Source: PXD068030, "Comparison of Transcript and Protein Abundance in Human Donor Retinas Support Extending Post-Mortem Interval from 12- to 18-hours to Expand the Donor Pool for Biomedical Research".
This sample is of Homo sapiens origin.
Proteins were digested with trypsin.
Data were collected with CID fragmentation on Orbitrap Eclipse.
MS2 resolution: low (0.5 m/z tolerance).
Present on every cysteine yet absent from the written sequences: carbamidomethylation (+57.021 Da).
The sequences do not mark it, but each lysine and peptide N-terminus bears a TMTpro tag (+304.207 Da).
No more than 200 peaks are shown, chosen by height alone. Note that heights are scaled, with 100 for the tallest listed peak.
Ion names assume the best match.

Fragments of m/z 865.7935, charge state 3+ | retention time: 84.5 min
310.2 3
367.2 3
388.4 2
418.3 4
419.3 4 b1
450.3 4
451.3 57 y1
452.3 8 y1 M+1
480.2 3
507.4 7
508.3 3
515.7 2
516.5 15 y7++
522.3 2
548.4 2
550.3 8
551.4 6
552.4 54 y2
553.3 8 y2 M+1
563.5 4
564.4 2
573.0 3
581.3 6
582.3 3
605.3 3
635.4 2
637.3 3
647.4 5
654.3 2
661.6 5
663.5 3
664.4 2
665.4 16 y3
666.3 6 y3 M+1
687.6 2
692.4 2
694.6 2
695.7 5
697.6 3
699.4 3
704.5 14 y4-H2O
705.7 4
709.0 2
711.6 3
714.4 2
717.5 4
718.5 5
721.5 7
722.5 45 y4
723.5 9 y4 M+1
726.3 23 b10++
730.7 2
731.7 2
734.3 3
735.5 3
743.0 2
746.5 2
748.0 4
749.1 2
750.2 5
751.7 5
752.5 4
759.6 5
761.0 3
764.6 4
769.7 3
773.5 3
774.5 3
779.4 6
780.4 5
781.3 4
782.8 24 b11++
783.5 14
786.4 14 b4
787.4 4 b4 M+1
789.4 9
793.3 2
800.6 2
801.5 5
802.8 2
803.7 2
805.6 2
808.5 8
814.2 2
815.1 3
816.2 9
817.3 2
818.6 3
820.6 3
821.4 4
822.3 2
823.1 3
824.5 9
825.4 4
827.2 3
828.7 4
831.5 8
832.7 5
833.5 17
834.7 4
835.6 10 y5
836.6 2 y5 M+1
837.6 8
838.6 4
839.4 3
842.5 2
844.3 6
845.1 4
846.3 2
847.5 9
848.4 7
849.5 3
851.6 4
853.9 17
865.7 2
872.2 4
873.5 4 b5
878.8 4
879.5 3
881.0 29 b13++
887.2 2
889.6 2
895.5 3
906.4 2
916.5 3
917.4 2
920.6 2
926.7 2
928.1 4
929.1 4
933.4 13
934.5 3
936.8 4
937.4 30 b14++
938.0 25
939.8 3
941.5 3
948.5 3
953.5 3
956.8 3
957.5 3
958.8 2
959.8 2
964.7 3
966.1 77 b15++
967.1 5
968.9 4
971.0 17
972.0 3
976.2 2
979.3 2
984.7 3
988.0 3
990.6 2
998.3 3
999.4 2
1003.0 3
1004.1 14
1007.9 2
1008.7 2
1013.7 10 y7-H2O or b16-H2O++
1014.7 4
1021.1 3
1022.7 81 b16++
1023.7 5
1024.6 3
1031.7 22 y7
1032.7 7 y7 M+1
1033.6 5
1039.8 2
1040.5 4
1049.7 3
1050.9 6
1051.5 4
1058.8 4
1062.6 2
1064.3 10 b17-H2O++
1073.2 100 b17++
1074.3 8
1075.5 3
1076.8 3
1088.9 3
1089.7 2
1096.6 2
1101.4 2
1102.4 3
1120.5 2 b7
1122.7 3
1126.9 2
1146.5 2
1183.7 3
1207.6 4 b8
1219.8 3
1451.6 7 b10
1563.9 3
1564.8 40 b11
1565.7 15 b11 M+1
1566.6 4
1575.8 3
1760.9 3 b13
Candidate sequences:
  NYGFSCSSDELPVLGLTK 99%
Monoisotopic mass: 2594.3547 Da
Intensity explained: 53%
Cleavages seen: 12 of 17
From protein: Galectin-3-binding protein (LGALS3BP, Q08380)
Protein's organism: Homo sapiens
Neutral mass: 2594.359 Da
Order not fixed by the main ion series: Y2-F4, C6-S7, D9-E10, P12-V13